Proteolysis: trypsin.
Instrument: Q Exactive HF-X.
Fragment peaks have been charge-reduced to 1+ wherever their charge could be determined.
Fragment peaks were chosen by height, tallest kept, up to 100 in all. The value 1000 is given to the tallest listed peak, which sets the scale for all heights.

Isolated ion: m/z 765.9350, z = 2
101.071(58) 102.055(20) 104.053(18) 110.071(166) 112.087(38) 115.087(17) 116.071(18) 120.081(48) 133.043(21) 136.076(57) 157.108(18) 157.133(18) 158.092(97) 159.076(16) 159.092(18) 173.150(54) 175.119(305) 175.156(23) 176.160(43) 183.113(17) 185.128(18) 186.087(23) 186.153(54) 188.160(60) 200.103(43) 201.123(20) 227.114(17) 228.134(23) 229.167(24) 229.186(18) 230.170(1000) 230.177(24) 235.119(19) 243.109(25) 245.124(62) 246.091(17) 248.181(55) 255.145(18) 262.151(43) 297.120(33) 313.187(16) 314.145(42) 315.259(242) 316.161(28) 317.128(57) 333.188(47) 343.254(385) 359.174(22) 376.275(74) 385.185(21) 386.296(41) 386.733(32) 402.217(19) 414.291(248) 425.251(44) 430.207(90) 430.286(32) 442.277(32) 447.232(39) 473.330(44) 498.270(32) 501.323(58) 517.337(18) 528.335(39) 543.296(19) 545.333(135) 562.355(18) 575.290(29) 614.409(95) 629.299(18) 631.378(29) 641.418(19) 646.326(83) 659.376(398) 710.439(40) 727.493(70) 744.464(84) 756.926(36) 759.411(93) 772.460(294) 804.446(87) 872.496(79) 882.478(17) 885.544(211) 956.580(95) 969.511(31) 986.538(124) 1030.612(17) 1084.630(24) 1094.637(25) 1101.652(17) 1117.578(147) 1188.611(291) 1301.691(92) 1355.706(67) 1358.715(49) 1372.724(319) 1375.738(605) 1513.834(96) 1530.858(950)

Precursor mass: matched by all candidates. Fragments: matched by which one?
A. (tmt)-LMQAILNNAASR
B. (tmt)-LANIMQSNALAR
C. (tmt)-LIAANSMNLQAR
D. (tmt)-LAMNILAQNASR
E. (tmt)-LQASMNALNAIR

It is D, (tmt)-LAMNILAQNASR. Matched b and y ions per candidate: 5 for A, 9 for B, 3 for C, 19 for D and 3 for E.

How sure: near certain, 99%
Fragment assignments:
| m/z | ion |
|---|---|
| 101.071 | immonium Q |
| 104.053 | immonium M |
| 112.087 | immonium R-NH3 |
| 157.108 | y1-H2O |
| 157.133 | int(LA-CO) |
| 158.092 | y1-NH3 |
| 159.076 | int(AS) |
| 175.119 | y1 |
| 185.128 | int(LA) |
| 186.087 | int(NA) |
| 200.103 | int(AQ) |
| 228.134 | int(NI) |
| 230.170 | intact tag |
| 243.109 | int(QN) |
| 245.124 | y2-NH3 |
| 246.091 | int(MN) |
| 262.151 | y2 |
| 313.187 | int(LAQ) |
| 314.145 | int(AQN) |
| 315.259 | a1 |
| 316.161 | y3-NH3 |
| 317.128 | int(AMN) |
| 333.188 | y3 |
| 343.254 | b1 |
| 359.174 | int(MNI) |
| 385.185 | int(AQNA) |
| 386.296 | a2 |
| 414.291 | b2 |
| 430.207 | y4-NH3 |
| 447.232 | y4 |
| 517.337 | a3 |
| 545.333 | b3 |
| 575.290 | y5 |
| 629.299 | y6-NH3 |
| 631.378 | a4 |
| 646.326 | y6 |
| 659.376 | b4 |
| 744.464 | a5 |
| 756.926 | precursor-H2O^2 |
| 759.411 | y7 |
| 772.460 | b5 |
| 872.496 | y8 |
| 885.544 | b6 |
| 956.580 | b7 |
| 969.511 | y9-NH3 |
| 986.538 | y9 |
| 1084.630 | b8 |
| 1117.578 | y10 |
| 1188.611 | y11 |
| 1530.858 | precursor |